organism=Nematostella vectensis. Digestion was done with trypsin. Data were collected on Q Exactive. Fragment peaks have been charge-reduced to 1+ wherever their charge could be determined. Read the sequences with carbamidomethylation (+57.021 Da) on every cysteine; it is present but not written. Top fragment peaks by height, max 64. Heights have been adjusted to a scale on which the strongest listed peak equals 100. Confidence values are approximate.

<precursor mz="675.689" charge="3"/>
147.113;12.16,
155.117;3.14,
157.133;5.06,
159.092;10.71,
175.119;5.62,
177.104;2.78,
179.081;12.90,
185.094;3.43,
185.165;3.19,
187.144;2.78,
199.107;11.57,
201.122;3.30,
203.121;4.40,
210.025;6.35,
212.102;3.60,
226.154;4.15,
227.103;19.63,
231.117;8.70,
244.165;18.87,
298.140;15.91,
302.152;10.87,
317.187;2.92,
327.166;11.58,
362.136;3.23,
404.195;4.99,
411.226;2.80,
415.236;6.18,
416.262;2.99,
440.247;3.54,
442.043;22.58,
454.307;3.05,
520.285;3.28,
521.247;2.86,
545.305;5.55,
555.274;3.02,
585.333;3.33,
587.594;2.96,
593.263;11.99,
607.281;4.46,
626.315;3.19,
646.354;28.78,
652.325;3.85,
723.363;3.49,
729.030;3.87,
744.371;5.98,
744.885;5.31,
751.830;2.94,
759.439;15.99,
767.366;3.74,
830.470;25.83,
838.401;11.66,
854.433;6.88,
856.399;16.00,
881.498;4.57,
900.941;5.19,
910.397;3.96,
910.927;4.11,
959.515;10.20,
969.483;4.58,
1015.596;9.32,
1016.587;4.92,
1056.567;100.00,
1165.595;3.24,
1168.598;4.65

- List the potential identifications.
  ETPTQIDAIPEAITELQR
Confidence: high, 99%

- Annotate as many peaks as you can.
  m/z 175.119: y1
m/z 199.107: internal TP
m/z 227.103: internal PE
m/z 298.140: internal PEA
m/z 327.166: internal PTQ
m/z 411.226: internal AIPE
m/z 416.262: y3
m/z 440.247: internal PTQI
m/z 520.285: y9-17^2
m/z 545.305: y4
m/z 555.274: internal PTQID
m/z 585.333: y10^2
m/z 626.315: internal PTQIDA
m/z 646.354: y5
m/z 652.325: b6-18
m/z 759.439: y6
m/z 767.366: b7-18
m/z 830.470: y7
m/z 838.401: b8-18
m/z 856.399: b8
m/z 959.515: y8
m/z 969.483: b9
m/z 1056.567: y9

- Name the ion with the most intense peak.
  m/z 1056.567: y9, the last 9 residues (PEAITELQR), charge 1+.

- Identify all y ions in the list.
  y1, y3, y4, y5, y6, y7, y8, y9 and y10.

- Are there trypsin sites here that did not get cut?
  There are none.